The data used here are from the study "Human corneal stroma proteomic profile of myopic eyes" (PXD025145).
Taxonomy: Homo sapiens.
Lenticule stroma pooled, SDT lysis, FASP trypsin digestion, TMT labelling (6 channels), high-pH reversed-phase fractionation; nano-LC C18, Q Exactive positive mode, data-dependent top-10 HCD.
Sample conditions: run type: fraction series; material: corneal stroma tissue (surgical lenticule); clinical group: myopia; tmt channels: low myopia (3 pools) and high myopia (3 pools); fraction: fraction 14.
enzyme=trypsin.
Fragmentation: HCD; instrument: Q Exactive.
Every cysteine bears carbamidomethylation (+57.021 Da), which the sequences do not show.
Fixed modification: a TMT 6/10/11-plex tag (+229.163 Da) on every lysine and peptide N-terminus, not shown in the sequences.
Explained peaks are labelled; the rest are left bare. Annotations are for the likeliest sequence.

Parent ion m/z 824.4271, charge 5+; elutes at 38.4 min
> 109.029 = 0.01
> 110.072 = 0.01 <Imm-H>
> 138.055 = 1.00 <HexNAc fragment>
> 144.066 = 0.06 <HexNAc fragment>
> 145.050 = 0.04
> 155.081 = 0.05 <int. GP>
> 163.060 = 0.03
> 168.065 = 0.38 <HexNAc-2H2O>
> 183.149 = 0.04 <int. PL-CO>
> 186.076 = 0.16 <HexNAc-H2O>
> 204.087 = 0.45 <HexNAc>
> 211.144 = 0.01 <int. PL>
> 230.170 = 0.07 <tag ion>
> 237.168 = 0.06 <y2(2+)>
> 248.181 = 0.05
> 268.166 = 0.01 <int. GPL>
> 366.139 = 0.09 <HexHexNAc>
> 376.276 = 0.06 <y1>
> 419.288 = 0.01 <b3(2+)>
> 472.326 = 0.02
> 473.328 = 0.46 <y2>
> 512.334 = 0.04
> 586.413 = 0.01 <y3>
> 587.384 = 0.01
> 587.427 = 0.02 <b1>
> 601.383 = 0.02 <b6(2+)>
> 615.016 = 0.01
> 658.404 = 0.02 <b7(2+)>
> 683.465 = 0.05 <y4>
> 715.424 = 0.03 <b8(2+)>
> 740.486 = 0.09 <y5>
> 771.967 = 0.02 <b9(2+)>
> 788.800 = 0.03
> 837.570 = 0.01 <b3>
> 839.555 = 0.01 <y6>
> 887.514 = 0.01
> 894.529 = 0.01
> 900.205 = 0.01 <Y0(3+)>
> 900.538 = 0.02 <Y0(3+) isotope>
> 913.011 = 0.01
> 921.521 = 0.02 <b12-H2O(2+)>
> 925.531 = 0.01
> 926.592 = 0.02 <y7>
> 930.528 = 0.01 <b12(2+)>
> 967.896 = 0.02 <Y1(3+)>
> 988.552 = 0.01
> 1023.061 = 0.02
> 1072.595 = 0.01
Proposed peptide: KLHINHNN(+1419.50)LTESVGPLPK
Chance of being right: 0.90
Mods: an N-glycan of composition HexNAc3Hex5 on N8 | Elemental formula: C167[13C]12H296N33[15N]3O72 | Calculated monoisotopic mass: 4117.0921 Da | Error: +1.7 ppm | Matched intensity: 91% | Bond coverage: 13 of 17 | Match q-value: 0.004 | From protein: Lumican (LUM, P51884) | Protein positions: 120-137 | Species: Homo sapiens | Observed mass: 4117.099 Da